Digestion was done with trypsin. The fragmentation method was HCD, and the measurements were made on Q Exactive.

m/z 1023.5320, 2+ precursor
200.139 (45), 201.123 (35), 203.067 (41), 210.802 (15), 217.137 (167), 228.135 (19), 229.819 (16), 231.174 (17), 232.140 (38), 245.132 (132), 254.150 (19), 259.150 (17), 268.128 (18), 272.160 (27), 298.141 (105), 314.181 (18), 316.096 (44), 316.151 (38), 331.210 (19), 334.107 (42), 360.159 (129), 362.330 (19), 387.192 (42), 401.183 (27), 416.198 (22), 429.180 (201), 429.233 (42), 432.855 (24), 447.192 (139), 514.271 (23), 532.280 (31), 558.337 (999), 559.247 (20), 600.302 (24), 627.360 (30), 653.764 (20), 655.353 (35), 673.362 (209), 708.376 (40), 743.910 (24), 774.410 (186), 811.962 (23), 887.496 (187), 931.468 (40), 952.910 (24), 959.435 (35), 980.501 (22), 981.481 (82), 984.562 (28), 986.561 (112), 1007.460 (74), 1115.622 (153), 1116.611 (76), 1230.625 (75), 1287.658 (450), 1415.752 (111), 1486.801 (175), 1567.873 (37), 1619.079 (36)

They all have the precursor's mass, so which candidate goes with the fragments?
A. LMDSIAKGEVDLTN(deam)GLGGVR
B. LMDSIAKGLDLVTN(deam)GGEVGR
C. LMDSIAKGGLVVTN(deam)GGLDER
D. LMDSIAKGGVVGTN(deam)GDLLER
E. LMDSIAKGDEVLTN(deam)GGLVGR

Candidate E, LMDSIAKGDEVLTN(deam)GGLVGR.

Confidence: 0.99
Fragment assignments:
mz,ion
232.140,y2
331.210,y3
558.337,y6
673.362,y7
774.410,y8
887.496,y9
986.561,y10
1115.622,y11
1230.625,y12
1287.658,y13
1415.752,y14
708.376,y14(2+)
1486.801,y15
743.910,y15(2+)
245.132,b2
360.159,b3
447.192,b4
931.468,b9
314.181,y3-NH3
429.180,b4-H2O
217.137,a2
200.139,int(AK)
201.123,int(SI)
203.067,int(DS)
228.135,int(GGL)
254.150,int(SIA-H2O)
272.160,int(SIA)
298.141,int(DSI-H2O)
316.096,int(MDS-H2O)
316.151,int(DSI)
334.107,int(MDS)
429.233,int(VLTN(deam))